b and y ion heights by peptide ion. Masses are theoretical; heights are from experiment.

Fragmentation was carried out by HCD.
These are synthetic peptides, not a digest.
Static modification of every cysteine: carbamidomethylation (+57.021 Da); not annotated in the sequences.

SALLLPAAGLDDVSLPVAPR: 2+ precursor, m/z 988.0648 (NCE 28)
175.119 2 y1+
272.160 29 b3+
343.209 6 y3+
385.245 66 b4+
498.329 24 b5+
539.330 33 y5+
652.414 4 y6+
737.456 4 b8+
739.404 54 y15++
794.477 2 b9+
795.946 9 y16++
838.515 6 y8+
953.541 6 y9+
1068.568 8 y10+
1181.652 3 y11+
1236.683 1 b13+
1238.674 18 y12+
1309.711 10 y13+
1380.748 3 y14+
1436.800 2 b15+
1477.801 100 y15+
1590.885 6 y16+

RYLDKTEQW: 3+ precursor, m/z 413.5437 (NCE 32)
205.097 21 y1+
320.172 37 b2+
389.216 14 b6++
433.256 29 b3+
453.738 7 b7++
548.283 100 b4+
676.378 17 b5+
777.425 4 b6+

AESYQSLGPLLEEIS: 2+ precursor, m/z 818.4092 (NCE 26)
106.050 8 y1+
201.087 18 b2+
219.134 52 y2+
288.119 24 b3+
348.177 9 y3+
451.182 9 b4+
477.219 16 y4+
579.241 48 b5+
590.303 11 y5+
666.273 16 b6+
779.357 60 b7+
800.440 38 y7+
836.378 26 b8+
857.461 100 y8+
970.546 13 y9+
1046.515 37 b10+
1057.578 21 y10+
1159.599 28 b11+
1185.636 6 y11+
1288.642 21 b12+
1417.685 71 b13+

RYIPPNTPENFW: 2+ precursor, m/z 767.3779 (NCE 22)
205.097 10 y1+
320.172 2 b2+
352.166 11 y2+
433.256 100 b3+
466.208 2 y3+
530.309 5 b4+
591.799 8 b10++
665.333 73 b11++
692.304 24 y5+
741.404 8 b6+
793.352 4 y6+
842.452 32 b7+
1004.447 4 y8+
1068.547 6 b9+
1101.500 82 y9+
1182.590 14 b10+
1214.584 1 y10+
1329.659 11 b11+

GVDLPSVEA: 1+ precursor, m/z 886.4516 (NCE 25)
157.097 1 b2+
219.098 1 y2+
272.124 14 b3+
318.166 3 y3+
385.208 9 b4+
405.198 1 y4+
482.261 5 b5+
502.251 100 y5+
569.293 6 b6+
615.335 7 y6+
668.361 19 b7+
730.362 1 y7+
797.404 9 b8+

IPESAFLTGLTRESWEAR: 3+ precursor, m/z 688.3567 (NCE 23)
175.119 1 y1+
211.144 27 b2+
246.156 25 y2+
340.187 19 b3+
427.219 7 b4+
498.256 9 b5+
574.296 2 y9++
602.807 16 y10++
643.859 2 b12++
645.324 15 b6+
648.310 2 y5+
653.331 27 y11++
708.380 1 b13++
709.873 27 y12++
758.408 2 b7+
783.407 44 y13++
818.926 28 y14++
859.456 1 b8+
862.442 67 y15++
909.457 15 b16++
926.963 100 y16++
975.489 81 y17++

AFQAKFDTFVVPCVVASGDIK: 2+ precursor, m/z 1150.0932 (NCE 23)
260.197 12 y2+
347.171 8 b3+
418.208 15 b4+
519.277 4 y5+
546.303 5 b5+
590.314 11 y6+
689.383 4 y7+
693.372 14 b6+
808.399 13 b7+
909.446 10 b8+
941.493 7 y17++
948.482 5 y9+
977.011 6 y18++
1020.498 4 b19++
1041.040 4 y19++
1045.535 100 y10+
1056.515 13 b9+
1144.603 33 y11+
1155.583 26 b10+
1243.672 19 y12+
1254.652 63 b11+
1390.740 11 y13+
1491.788 11 y14+
1606.815 14 y15+
1709.872 5 b15+
1753.883 16 y16+

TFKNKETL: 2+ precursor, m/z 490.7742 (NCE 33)
132.102 22 y1+
233.150 38 y2+
249.123 23 b2+
310.182 2 b5++
362.192 1 y3+
366.716 28 y6++
374.703 16 b6++
377.218 3 b3+
425.227 16 b7++
440.250 35 y7++
490.287 17 y4+
604.330 36 y5+
619.356 13 b5+
732.425 100 y6+
748.399 24 b6+
849.446 5 b7+
879.493 8 y7+

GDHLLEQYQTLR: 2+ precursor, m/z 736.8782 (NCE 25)
175.119 30 y1+
310.115 74 b3+
423.199 72 b4+
536.283 56 b5+
650.854 82 y10++
665.325 39 b6+
680.373 26 y5+
793.384 13 b7+
808.431 42 y6+
937.474 76 y7+
1050.558 100 y8+
1163.642 37 y9+

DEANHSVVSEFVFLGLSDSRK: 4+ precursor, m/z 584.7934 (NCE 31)
147.113 16 y1+
169.096 10 y4+++
245.077 32 b2+
316.114 5 b3+
327.628 4 b6++
374.549 4 y10+++
377.162 7 b7++
381.709 14 y7++
390.246 23 y3+
438.251 18 y8++
470.212 3 b9++
505.273 8 y4+
511.785 59 y9++
534.733 5 b10++
561.319 44 y10++
592.305 38 y5+
634.854 55 y11++
654.248 15 b6+
698.032 28 y19+++
699.375 35 y12++
705.389 16 y6+
742.891 98 y13++
753.316 45 b7+
762.410 100 y7+
792.425 54 y14++
841.959 9 y15++
852.385 15 b8+
875.495 30 y8+
885.475 8 y16++
1022.563 32 y9+
1068.459 11 b10+
1121.631 6 y10+